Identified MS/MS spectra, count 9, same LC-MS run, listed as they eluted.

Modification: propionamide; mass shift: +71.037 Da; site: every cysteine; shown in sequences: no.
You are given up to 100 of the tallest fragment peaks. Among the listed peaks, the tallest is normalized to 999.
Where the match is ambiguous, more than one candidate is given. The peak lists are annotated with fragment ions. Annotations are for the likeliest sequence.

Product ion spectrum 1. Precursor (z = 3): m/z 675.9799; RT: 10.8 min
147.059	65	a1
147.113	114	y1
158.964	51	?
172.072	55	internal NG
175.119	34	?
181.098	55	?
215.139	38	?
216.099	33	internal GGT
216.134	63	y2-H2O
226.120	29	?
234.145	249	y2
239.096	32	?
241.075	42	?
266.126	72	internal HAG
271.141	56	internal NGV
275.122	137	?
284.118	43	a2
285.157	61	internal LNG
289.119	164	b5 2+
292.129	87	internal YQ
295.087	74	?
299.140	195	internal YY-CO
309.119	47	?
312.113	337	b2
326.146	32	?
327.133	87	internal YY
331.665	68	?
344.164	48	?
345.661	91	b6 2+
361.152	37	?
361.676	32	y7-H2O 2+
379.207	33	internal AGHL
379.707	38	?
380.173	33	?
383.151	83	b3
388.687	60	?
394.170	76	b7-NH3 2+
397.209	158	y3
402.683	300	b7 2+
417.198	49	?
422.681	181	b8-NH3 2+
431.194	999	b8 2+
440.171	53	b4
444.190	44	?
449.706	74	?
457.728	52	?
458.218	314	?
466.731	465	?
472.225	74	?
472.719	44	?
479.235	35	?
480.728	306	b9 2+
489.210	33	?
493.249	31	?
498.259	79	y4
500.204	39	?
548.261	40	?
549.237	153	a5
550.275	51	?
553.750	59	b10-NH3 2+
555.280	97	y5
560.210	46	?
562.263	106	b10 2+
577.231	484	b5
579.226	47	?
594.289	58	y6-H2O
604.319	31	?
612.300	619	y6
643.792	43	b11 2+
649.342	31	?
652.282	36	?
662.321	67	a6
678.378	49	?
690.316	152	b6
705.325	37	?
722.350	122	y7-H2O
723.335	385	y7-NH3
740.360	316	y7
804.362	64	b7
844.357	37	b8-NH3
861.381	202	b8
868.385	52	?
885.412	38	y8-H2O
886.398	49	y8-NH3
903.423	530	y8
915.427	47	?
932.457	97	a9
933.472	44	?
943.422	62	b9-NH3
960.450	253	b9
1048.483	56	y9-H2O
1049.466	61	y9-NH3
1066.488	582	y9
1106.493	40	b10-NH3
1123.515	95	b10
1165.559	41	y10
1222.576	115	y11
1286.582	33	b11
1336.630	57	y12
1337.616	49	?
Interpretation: CHAGHLNGVYYQGGTYSK, 0.99
Bonds covered: 16 of 17

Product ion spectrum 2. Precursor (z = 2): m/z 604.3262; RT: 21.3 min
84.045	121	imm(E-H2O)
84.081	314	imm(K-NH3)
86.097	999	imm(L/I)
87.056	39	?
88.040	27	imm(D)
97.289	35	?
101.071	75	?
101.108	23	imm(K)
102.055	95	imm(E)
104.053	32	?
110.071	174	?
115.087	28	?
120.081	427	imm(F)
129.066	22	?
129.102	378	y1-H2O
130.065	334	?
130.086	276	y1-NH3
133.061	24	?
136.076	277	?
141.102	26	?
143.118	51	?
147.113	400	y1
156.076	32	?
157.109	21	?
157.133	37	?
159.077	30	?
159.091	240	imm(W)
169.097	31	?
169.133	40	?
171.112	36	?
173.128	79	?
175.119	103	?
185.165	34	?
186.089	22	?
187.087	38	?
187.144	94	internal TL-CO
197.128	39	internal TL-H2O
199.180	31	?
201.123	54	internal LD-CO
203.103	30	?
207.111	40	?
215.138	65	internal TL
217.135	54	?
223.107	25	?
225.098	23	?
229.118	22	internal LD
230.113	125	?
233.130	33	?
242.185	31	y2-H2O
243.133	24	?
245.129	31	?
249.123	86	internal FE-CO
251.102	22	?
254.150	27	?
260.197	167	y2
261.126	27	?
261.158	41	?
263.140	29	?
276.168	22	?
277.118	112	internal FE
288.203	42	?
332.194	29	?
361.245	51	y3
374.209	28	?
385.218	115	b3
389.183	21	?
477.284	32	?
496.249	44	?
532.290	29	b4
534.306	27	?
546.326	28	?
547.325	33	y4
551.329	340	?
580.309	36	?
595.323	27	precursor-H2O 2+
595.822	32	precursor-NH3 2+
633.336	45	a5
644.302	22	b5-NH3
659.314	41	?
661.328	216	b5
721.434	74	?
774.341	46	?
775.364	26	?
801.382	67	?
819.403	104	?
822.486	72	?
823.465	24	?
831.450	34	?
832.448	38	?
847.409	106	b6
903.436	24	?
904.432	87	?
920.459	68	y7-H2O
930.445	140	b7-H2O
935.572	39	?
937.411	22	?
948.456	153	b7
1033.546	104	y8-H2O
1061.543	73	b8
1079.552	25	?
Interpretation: RLDFEWTLK, 0.99
Bonds covered: 6 of 8

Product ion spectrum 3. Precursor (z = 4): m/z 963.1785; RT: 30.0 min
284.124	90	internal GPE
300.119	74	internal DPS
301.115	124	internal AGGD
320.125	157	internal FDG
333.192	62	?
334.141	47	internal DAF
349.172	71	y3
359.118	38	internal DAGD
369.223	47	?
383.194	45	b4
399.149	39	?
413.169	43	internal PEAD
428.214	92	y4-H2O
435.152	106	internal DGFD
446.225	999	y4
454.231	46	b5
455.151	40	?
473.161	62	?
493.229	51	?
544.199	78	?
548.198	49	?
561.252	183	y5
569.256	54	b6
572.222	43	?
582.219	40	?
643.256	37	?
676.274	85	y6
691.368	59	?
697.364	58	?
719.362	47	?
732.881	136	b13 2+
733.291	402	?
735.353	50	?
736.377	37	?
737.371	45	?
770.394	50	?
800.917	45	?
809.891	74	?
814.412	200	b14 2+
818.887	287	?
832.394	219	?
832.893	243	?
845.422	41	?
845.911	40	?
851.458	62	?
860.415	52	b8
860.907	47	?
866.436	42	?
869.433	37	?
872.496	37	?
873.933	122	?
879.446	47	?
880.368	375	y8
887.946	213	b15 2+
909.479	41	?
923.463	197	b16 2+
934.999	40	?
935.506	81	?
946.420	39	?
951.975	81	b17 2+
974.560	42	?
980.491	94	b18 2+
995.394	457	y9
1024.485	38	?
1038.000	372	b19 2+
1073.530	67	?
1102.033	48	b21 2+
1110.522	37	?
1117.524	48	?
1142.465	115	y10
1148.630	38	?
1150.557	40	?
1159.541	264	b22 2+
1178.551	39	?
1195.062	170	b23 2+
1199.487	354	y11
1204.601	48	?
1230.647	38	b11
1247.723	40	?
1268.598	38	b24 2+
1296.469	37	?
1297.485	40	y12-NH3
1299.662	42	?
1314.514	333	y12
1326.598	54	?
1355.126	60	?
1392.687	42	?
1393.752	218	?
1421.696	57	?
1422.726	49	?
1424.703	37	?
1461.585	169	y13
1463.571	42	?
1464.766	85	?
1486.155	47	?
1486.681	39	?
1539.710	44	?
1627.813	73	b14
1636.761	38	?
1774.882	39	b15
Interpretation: VGPEADKYRLTYAYFAGGDAGDAFDGFDFGDDPSDK, 0.99
Bonds covered: 24 of 35

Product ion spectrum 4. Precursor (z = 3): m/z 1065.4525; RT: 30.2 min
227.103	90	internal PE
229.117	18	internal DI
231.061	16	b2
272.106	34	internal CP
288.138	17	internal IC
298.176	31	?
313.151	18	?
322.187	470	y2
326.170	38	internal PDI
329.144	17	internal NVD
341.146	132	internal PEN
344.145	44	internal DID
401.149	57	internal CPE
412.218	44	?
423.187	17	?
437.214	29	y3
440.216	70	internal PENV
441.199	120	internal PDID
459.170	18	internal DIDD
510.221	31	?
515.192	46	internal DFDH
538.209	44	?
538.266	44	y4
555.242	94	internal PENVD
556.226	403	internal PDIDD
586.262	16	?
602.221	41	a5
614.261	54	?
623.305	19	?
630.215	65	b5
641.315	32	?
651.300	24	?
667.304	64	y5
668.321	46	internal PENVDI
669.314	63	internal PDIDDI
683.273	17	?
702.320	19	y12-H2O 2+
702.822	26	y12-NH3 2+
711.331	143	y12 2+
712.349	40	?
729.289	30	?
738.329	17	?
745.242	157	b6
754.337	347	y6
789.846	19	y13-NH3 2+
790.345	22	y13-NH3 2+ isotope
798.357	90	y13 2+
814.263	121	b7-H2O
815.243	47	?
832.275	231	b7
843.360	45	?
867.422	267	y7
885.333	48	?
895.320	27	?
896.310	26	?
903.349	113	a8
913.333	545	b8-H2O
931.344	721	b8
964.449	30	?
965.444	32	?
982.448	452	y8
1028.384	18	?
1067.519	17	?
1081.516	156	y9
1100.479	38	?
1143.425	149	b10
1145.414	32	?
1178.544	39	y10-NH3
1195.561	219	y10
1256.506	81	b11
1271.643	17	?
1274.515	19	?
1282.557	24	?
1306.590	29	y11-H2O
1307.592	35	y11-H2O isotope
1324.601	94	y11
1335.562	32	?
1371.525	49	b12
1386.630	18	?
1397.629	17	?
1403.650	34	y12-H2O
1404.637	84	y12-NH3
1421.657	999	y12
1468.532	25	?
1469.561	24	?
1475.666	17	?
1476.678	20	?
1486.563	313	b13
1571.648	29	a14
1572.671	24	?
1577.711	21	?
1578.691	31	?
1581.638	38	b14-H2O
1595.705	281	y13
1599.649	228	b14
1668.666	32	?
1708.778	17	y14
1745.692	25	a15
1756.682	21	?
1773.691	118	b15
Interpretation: DDFDHDSVPDIDDICPENVDISETDFR, 0.99
Bonds covered: 21 of 26

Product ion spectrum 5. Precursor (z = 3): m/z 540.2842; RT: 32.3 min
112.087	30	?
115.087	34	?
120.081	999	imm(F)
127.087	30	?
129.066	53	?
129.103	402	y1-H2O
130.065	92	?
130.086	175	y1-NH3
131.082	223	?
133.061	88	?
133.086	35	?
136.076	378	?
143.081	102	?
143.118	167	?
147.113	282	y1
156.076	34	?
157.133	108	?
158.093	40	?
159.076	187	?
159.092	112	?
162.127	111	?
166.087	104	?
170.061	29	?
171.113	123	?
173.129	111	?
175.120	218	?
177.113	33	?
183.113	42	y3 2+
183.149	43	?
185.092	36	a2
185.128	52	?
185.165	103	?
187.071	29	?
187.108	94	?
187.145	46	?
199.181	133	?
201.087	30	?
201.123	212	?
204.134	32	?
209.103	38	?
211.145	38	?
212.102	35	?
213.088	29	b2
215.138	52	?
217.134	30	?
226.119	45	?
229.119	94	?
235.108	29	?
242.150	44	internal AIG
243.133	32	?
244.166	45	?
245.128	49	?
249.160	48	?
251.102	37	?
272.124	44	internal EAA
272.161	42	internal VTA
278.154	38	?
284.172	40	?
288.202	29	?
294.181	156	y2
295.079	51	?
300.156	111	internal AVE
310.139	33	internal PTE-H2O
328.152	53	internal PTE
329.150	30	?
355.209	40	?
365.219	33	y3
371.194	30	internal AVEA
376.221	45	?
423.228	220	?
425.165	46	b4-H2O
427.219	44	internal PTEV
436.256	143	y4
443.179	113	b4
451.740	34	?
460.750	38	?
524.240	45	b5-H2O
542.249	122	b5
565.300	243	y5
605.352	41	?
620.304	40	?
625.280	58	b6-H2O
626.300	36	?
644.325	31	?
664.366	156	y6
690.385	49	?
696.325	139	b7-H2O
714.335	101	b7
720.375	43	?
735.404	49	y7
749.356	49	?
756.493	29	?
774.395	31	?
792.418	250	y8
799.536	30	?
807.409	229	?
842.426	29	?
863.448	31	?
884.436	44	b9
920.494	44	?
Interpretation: DPTEVTAIGAVEAAFK, 0.99
Bonds covered: 12 of 15

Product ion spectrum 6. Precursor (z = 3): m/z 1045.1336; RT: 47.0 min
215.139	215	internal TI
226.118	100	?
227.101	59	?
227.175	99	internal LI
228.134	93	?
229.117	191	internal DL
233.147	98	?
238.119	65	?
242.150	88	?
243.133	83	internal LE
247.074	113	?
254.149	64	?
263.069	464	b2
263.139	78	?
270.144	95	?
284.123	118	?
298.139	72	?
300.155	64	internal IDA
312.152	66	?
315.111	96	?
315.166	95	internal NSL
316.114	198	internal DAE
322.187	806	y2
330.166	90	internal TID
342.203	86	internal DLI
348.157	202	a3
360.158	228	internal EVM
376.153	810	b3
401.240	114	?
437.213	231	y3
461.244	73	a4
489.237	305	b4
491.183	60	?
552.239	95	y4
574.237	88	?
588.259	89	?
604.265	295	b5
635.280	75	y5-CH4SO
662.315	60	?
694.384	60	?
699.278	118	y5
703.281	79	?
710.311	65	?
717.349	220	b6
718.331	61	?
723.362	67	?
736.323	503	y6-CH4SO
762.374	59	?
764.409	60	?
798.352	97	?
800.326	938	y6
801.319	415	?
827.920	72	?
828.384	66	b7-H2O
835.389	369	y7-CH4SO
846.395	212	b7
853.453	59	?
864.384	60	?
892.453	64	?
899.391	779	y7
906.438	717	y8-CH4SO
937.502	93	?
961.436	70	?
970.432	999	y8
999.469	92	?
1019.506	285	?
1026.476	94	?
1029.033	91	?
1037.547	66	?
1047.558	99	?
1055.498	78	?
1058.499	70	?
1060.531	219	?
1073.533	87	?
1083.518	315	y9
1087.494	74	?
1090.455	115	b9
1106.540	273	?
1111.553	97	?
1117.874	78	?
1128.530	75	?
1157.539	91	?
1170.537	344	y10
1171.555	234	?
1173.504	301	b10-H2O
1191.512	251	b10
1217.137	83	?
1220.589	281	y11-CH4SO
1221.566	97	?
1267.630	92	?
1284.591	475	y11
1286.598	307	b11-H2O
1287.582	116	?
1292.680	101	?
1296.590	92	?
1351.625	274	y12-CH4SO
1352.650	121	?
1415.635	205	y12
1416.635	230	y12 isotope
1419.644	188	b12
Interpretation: M(+15.99)DLIDLEDETIDAEVMNSLAVTM(+15.99)DDFR, 0.99
Bonds covered: 20 of 26

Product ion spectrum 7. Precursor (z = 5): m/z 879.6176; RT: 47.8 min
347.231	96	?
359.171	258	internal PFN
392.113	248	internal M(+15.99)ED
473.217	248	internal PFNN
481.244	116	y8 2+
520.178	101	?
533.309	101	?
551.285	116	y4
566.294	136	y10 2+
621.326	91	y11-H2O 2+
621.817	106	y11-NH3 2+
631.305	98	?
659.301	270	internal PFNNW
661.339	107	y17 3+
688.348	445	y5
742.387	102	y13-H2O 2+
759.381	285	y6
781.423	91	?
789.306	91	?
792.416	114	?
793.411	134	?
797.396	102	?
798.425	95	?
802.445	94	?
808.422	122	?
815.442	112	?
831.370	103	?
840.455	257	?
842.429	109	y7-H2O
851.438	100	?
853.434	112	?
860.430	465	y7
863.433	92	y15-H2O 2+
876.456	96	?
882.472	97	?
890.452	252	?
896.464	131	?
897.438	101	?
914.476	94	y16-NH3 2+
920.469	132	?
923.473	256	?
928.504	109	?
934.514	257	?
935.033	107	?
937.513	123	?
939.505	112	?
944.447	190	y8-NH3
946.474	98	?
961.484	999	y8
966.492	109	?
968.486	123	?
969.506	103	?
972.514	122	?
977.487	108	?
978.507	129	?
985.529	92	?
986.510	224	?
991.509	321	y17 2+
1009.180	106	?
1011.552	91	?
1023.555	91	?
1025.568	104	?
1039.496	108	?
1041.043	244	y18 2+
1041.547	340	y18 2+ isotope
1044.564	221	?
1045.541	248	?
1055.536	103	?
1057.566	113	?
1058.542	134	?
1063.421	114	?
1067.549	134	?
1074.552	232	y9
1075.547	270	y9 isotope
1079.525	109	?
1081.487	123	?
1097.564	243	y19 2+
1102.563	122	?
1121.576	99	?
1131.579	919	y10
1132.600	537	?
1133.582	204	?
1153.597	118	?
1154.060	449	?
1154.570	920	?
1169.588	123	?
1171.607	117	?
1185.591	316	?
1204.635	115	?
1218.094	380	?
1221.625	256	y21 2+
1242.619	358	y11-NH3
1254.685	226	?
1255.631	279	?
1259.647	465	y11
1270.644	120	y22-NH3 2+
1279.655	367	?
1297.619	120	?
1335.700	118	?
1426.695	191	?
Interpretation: AAPFNNWM(+15.99)EGAM(+15.99)EDLQDTFIVHTIEEIQGLTTAHEQFK, 0.90
Bonds covered: 12 of 37

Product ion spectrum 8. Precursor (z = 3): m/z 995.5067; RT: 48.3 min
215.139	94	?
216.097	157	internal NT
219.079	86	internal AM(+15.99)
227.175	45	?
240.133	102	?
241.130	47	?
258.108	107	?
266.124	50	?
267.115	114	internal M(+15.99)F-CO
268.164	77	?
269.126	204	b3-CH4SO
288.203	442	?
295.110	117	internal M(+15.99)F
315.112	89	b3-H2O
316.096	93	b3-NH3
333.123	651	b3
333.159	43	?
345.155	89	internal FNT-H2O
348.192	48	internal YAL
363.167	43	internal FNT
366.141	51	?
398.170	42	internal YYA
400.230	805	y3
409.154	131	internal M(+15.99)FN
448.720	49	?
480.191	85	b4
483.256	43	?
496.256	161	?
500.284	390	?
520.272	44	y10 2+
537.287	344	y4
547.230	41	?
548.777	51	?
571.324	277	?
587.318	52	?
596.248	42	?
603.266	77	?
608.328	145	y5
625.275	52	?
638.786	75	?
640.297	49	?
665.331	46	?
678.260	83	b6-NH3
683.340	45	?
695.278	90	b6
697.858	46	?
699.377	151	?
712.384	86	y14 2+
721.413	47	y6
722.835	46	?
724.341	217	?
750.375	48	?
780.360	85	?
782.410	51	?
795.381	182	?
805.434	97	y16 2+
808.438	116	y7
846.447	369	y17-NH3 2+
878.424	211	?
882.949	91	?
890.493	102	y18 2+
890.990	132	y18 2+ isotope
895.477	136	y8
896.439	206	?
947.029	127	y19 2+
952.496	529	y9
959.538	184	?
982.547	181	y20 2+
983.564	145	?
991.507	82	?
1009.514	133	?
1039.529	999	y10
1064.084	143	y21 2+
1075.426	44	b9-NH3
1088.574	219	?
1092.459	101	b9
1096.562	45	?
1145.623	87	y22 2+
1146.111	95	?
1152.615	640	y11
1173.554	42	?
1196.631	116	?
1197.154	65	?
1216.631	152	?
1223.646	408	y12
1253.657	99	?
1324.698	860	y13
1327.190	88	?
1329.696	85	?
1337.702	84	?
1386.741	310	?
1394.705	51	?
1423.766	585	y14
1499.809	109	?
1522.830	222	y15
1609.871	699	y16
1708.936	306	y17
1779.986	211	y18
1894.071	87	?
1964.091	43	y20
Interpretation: NAM(+15.99)FNTYYALAVSVVTAISGSSLAHPQR, 0.99
Bonds covered: 22 of 27

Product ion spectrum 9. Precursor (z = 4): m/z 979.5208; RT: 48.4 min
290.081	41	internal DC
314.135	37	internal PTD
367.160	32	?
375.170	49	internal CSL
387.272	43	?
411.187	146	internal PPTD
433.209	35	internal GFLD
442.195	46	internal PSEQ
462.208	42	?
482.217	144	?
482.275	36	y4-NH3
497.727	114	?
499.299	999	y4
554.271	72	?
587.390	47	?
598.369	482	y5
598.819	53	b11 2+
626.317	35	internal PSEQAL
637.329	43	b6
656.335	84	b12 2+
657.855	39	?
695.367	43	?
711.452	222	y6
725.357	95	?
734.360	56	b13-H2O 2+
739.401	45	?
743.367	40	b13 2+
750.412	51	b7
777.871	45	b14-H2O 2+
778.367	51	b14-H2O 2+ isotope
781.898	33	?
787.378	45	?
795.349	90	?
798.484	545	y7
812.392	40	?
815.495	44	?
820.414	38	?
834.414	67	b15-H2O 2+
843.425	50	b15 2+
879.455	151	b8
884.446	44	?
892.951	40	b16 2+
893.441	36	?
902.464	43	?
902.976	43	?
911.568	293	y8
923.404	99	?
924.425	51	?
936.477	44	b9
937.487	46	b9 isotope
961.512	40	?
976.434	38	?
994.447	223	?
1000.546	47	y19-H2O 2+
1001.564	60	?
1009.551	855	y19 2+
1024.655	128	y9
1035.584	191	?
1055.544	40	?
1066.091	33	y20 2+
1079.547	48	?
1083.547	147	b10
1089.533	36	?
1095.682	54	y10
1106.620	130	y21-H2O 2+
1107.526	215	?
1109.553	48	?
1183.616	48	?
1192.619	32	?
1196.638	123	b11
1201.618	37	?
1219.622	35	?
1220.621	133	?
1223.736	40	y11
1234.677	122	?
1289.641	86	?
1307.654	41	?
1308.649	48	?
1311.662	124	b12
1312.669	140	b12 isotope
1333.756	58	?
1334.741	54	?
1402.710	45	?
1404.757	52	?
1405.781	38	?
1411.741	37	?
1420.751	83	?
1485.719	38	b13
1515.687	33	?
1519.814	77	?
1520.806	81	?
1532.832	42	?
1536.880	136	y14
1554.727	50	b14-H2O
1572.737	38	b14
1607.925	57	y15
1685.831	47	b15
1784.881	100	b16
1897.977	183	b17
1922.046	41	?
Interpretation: GELLHSLEGFLDCSLVLPPTDAPSEQALLSLVPVQR, 0.99
Bonds covered: 22 of 35

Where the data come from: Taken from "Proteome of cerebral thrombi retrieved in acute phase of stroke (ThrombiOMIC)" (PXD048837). Sample: Homo sapiens. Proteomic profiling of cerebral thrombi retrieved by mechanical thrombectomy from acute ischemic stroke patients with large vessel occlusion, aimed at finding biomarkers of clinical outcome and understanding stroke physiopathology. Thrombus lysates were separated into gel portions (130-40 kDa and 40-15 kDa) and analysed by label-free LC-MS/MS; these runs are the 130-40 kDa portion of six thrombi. Conditions of this sample: material: cerebral thrombus; clinical group: acute ischemic stroke with large vessel occlusion; treatment: mechanical thrombectomy; extract: gel portion 130-40 kDa, in-gel tryptic digest. Digest: trypsin. Run on Q Exactive, fragmented with HCD.